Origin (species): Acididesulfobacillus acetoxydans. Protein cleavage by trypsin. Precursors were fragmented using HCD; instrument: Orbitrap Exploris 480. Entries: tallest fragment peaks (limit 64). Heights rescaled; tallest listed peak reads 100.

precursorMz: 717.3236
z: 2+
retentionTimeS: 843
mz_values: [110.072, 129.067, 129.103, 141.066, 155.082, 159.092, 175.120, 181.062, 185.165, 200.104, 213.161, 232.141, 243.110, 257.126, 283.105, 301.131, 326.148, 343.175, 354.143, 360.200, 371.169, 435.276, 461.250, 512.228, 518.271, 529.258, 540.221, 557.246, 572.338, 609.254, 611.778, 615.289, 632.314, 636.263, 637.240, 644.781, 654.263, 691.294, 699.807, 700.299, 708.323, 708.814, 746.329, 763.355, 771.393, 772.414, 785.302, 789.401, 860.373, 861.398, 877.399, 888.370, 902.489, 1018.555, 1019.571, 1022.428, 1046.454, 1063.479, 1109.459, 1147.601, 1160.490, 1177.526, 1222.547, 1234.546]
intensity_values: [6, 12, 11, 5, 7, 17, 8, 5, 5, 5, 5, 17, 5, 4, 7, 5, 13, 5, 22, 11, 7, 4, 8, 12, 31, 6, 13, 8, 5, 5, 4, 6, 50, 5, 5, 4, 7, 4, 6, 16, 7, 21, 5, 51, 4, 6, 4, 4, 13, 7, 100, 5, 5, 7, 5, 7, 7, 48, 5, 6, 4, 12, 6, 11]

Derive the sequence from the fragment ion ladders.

The uncharged mass of the precursor at m/z 717.3236 (2+) is 1432.633 Da.

With water plus a proton (19.018) as the starting point, the y ladder from the C-terminus reads:
y1 175.120: +156.102 = R
y2 232.141: +57.021 = G
y3 360.200: +128.059 = Q
y4 461.250: +101.050 = T
y5 518.271: +57.021 = G
y6 632.314: +114.043 = N
y7 763.355: +131.041 = M
y8 877.399: +114.044 = N
y9 1063.479: +186.080 = W
y10 1177.526: +114.047 = N
y11 1234.546: +57.020 = G
Remainder from the last y ion to MH+: 199.09 = a gap (could be A + Q, in either order)

b ions read from the N-terminal end; the starting point is a proton (1.007):
b? 129.067: +128.060 = a gap (could be Q, or A + G, in either order)
b? 200.104: +71.037 = A
b? 257.126: +57.022 = G
b? 371.169: +114.043 = N
b? 557.246: +186.077 = W

From these steps alone: [gap 128.060]AGNWNMNGTQGR.

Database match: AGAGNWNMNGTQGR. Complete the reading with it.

- AG: calculated 128.059, observed 128.060
The peptide's calculated mass is 1432.627 Da.

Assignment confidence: 0.99
Explained peaks: 129.067: b2 | 159.092: immonium W | 175.120: y1 | 200.104: b3 | 232.141: y2 | 243.110: int. AGN | 257.126: b4 | 301.131: int. NW | 343.175: y3-NH3 | 354.143: b5-NH3 | 360.200: y3 | 371.169: b5 | 461.250: y4 | 518.271: y5 | 529.258: a6 | 540.221: b6-NH3 | 557.246: b6 | 615.289: y6-NH3 | 632.314: y6 | 644.781: y12-NH3++ | 654.263: b7-NH3 | 708.323: precursor-H2O++ | 708.814: precursor-NH3++ | 746.329: y7-NH3 | 763.355: y7 | 785.302: b8-NH3 | 860.373: y8-NH3 | 877.399: y8 | 1046.454: y9-NH3 | 1063.479: y9 | 1160.490: y10-NH3 | 1177.526: y10 | 1234.546: y11
Likely interfering peptide: VTKEETTIVEGSGQTAEIKK/3 at m/z 716.72, with 789.401: b7 | 902.489: b8 | 1018.555: y10 | 1147.601: y11